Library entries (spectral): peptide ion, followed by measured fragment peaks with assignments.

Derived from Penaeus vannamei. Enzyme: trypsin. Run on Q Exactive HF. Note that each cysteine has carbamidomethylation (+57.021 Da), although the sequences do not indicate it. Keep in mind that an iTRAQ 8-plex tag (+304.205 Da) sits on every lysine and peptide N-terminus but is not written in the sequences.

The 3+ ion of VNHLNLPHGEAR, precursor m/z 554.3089
```text
110.071;1.00 (immonium H)
136.075;0.24
139.086;0.16
141.093;0.60
143.101;0.22
145.098;0.27
145.110;0.13
147.109;0.55
149.116;0.14
156.076;0.12
157.097;0.16
158.080;0.29
159.104;0.29
160.087;0.36
160.115;0.16
163.098;0.16
163.110;0.17
172.107;0.18
175.119;0.35 (y1)
201.182;0.44
203.183;0.31
205.190;0.17
219.192;0.40
221.194;0.30
223.200;0.11
237.122;0.16
246.156;0.13 (y2)
253.079;0.32
265.117;0.12
272.160;0.35
305.207;0.43
317.170;0.10
322.138;0.29
323.217;0.12
328.190;0.34 (b3++)
384.733;0.11 (b4++)
392.293;0.80
404.229;0.19
418.237;0.14
429.722;0.17
436.250;0.18
437.251;0.56
438.245;0.16
441.754;0.28 (b5++)
451.313;0.21
455.259;0.10
455.321;0.23
466.764;0.11
477.252;0.15
504.278;0.21
518.319;0.36 (b2)
545.297;0.13
608.293;0.17
655.381;0.16 (b3)
666.327;0.43 (y6)
721.377;0.25
802.429;0.26
803.418;0.21
807.474;0.17
835.465;0.17
893.451;0.14 (y8)
960.509;0.15
962.521;0.10
964.525;0.12
```
Certainty: confident

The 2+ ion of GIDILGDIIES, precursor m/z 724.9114
```text
102.055;0.04 (immonium E)
106.050;0.09 (y1)
110.071;0.03
136.075;0.02
141.092;0.02
143.098;0.03
145.099;0.04
157.096;0.02
158.081;0.13
159.090;0.02
159.103;0.03
160.087;0.18
162.094;0.03
163.097;0.10
163.111;0.02
166.086;0.04
171.075;0.03
174.130;0.02
188.200;0.08
199.071;0.09
199.180;0.04 (IL-CO internal)
201.124;0.04 (ID-CO internal)
201.181;0.05
203.183;0.02
215.138;0.11 (IE-CO internal)
217.081;0.51 (y2-H2O)
219.192;0.05
221.193;0.02
227.175;0.04 (IL internal)
229.117;0.03 (ID internal)
235.091;0.07 (y2)
243.133;0.19 (IE internal)
253.078;0.34
255.085;0.04
258.143;0.02
259.092;0.06
286.138;0.17 (LGD internal)
305.209;0.05 (tag ion)
317.169;0.02
330.165;0.03 (y3-H2O)
342.201;0.02 (IDI internal)
348.174;0.03 (y3)
352.215;0.10
362.228;0.07 (b1)
386.151;0.02
399.222;0.04 (DILG internal)
408.758;0.11
437.270;0.04
447.319;0.03 (a2)
451.313;0.04
475.314;0.11 (b2)
529.302;0.02
589.342;0.03
590.340;0.43 (b3)
675.434;0.03 (a4)
702.425;0.03
703.424;0.47 (b4)
816.508;0.17 (b5)
873.532;0.06 (b6)
987.558;0.07
988.555;1.00 (b7)
1073.646;0.04 (a8)
1101.639;0.25 (b8)
1214.731;0.03 (b9)
```
Certainty: confident

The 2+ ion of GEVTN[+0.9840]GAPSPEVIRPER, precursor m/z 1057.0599
```text
112.087;0.06 (immonium R-NH3)
141.093;0.04
143.101;0.11
145.099;0.09
145.110;0.06
159.104;0.11
161.110;0.06
175.118;0.25 (y1)
201.181;0.21
208.998;0.04
219.192;0.15
220.373;0.13
220.395;0.05
305.208;0.06
362.231;0.19 (b1)
384.194;0.05 (y3-NH3)
401.215;0.12 (y3)
451.315;0.07
463.278;0.10 (a2)
491.274;0.40 (b2)
524.323;0.05
562.347;0.06 (a3)
590.342;0.21 (b3)
626.335;0.11
628.343;0.05
654.356;0.19 (y12++)
673.371;0.05 (b4-H2O)
691.392;0.12 (b4)
694.352;0.05
709.397;0.12
762.393;0.07 (y14++)
769.470;0.05 (y6)
788.410;0.06 (b5-H2O)
805.426;0.05
806.416;1.00 (b5)
811.928;0.05 (y15++)
863.442;0.04 (b6)
934.470;0.06 (b7)
956.529;0.05
970.520;0.05
979.014;0.08
1015.540;0.18
1023.560;0.04
1027.052;0.08
1027.536;0.09
1038.538;0.04
1039.542;0.11
1041.537;0.20
1048.054;0.12 (prec-H2O++)
1048.552;0.24 (prec-NH3++)
1049.038;0.17
1133.592;0.08
1134.589;0.08
1151.612;0.23
1152.595;0.18
1153.614;0.06
1179.642;0.05 (y10)
1247.673;0.07
1248.668;0.10
1265.687;0.09
1290.674;0.12 (y12-NH3)
1291.689;0.13
1307.708;0.38 (y12)
1405.723;0.06 (y13-NH3)
```
Certainty: confident

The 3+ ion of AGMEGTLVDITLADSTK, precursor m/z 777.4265
```text
110.071;0.09
136.075;0.11
139.086;0.08
141.093;0.21
147.109;0.21
149.117;0.07
157.097;0.07
159.104;0.07
175.119;0.11
187.144;0.13
201.124;0.09
201.182;0.09
203.183;0.36
205.190;0.13
215.138;0.16
219.193;0.09
221.194;0.36
223.200;0.16
230.113;0.15
233.165;0.11
253.079;1.00
272.070;0.08
305.206;0.18
312.154;0.15
376.242;0.07 (b1)
391.143;0.29
417.206;0.10
418.291;0.23
419.138;0.55
426.210;0.10
451.312;0.57 (y1)
473.748;0.22
482.754;0.09
504.228;0.07
531.375;0.07
552.359;0.15 (y2)
564.304;0.07 (b3)
580.357;0.07
615.258;0.13
631.246;0.08
633.266;0.09
637.377;0.12
639.392;0.19 (y3)
693.340;0.10 (b4)
694.397;0.44
696.867;0.08
754.418;0.27 (y4)
759.434;0.12
809.424;0.38
825.456;0.28 (y5)
833.405;0.18 (b6-H2O)
846.468;0.17
851.413;0.22 (b6)
922.510;0.25
938.552;0.08 (y6)
964.498;0.28 (b7)
965.489;0.08
1004.532;0.10
1021.543;0.26
1023.556;0.22
1039.586;0.08 (y7)
1063.566;0.16 (b8)
1178.594;0.29 (b9)
1303.646;0.39
```
Certainty: confident